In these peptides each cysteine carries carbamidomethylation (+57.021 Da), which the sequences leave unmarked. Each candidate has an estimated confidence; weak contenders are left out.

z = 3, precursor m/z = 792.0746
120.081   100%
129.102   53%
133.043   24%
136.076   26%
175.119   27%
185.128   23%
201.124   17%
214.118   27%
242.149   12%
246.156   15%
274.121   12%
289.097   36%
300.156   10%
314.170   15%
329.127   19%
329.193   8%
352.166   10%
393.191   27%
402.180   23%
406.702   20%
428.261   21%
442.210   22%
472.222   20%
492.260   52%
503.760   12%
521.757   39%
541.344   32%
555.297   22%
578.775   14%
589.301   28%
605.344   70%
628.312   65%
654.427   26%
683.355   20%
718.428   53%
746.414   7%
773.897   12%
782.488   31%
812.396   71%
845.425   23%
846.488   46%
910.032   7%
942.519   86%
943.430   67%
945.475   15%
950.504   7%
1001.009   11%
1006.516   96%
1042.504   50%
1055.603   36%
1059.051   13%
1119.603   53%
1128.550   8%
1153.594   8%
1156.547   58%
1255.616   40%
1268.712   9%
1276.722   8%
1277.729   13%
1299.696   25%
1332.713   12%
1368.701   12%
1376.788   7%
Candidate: CPALLQEMVNVICQLIVM[+15.9949]AR (prob. 0.80); or PCALLQEMVNVICQLIVM[+15.9949]AR (prob. 0.15)
Two adjacent residues could be the other way round.
Precursor neutral mass: 2373.202 Da
Fragment assignments for the first candidate:
1006.516	y8+
942.519	y8-CH4SO+
812.396	b7+
605.344	y5+
943.430	b8+
1156.547	b10+
1119.603	y9+
718.428	y6+
492.260	y4+
1042.504	b9+
846.488	y7+
1255.616	b11+
1055.603	y9-CH4SO+
289.097	int(CQ)
541.344	y5-CH4SO+
782.488	y7-CH4SO+
393.191	y3+
175.119	y1+
214.118	int(VN)
654.427	y6-CH4SO+
133.043	a1+
402.180	int(ICQ)
185.128	int(AL)
442.210	b4+
555.297	b5+
428.261	y4-CH4SO+
683.355	b6+
329.127	b3+
246.156	y2+
503.760	y8++
1332.713	y11+
274.121	int(IC)
242.149	int(LQ)
1368.701	b12+
1268.712	y11-CH4SO+
329.193	y3-CH4SO+
1128.550	a10+

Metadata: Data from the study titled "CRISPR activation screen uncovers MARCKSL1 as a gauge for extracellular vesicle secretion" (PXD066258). Species sampled: Homo sapiens. Enzyme: trypsin. Fragmentation = HCD.